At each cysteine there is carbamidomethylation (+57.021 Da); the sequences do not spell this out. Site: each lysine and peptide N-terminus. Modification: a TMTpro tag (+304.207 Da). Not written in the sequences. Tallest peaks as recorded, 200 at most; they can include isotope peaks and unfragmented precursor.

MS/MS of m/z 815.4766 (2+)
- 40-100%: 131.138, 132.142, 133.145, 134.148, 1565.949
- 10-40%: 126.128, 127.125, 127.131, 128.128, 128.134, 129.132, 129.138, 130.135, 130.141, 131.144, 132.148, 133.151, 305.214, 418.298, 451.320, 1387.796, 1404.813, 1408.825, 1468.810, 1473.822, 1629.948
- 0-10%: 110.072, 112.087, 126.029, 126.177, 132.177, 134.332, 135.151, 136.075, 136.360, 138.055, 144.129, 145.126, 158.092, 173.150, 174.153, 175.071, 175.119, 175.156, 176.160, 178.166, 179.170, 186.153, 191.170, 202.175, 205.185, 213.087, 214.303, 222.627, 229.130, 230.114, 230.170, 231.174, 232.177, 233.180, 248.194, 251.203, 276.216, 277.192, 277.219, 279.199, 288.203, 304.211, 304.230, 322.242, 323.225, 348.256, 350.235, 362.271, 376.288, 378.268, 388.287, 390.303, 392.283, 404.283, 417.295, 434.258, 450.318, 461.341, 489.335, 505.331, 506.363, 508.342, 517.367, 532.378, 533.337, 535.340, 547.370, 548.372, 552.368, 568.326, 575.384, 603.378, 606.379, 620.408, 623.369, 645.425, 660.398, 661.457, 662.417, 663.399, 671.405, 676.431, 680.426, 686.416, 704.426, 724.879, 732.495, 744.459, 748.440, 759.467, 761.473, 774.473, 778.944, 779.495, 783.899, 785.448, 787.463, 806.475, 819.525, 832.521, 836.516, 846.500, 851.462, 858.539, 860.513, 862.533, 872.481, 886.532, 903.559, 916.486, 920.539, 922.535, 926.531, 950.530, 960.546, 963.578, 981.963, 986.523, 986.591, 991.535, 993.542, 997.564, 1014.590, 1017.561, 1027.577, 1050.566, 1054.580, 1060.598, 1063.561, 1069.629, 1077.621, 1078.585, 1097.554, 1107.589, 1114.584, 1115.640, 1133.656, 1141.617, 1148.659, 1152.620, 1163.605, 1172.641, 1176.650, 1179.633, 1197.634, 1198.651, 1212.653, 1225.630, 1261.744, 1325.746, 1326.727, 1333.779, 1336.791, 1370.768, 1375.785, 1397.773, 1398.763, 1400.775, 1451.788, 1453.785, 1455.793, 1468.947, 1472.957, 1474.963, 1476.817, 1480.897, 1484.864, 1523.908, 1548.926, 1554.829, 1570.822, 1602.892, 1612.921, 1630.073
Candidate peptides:
* LANTM[Oxidation]VQTK (firm, 99%)
Theoretical neutral mass: 1628.9417 Da; Error: -1.9 ppm; Explained intensity: 70%; Source protein: Inter-alpha-trypsin inhibitor heavy chain H2 (ITIH2, A0A9F2R0K8); Position in protein: 87-95; Taxon: Python bivittatus; Precursor neutral mass: 1628.939 Da; Stretches of unproven order: none
Peaks accounted for: 126.13 (reporter ion), 127.13 (reporter ion), 127.13 (reporter ion), 128.13 (reporter ion), 128.13 (reporter ion), 129.13 (reporter ion), 129.14 (reporter ion), 130.14 (reporter ion), 130.14 (reporter ion), 131.14 (reporter ion), 131.14 (reporter ion), 132.14 (reporter ion), 132.15 (reporter ion), 133.15 (reporter ion), 133.15 (reporter ion), 134.15 (reporter ion), 135.15 (reporter ion), 305.21 (cleaved tag), 390.30 (a1), 418.30 (b1), 451.32 (y1), 461.34 (a2), 489.34 (b2), 535.34 (y2-17), 552.37 (y2), 575.38 (a3), 603.38 (b3), 662.42 (y3-18), 663.40 (y3-17), 676.43 (a4), 680.43 (y3), 686.42 (b4-18), 704.43 (b4), 779.50 (y4), 787.46 (b5-64), 806.48 (parent-18^2), 851.46 (b5), 862.53 (y5-64), 886.53 (b6-64), 922.54 (a6), 926.53 (y5), 950.53 (b6), 963.58 (y6-64), 1014.59 (b7-64), 1027.58 (y6), 1077.62 (y7-64), 1078.59 (b7), 1115.64 (b8-64), 1141.62 (y7), 1148.66 (y8-64), 1179.63 (b8), 1212.65 (y8), 1629.95 (parent)

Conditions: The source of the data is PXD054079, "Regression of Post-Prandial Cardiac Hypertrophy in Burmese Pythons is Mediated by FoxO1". Species sampled: Python bivittatus. Conditions of this sample: material: heart ventricle tissue; mixed: pooled feeding timepoints (TMT multiplex). The sample was digested using trypsin. Acquired on Q Exactive HF-X. Where isotope peaks gave a fragment's charge, it was converted to its singly charged m/z.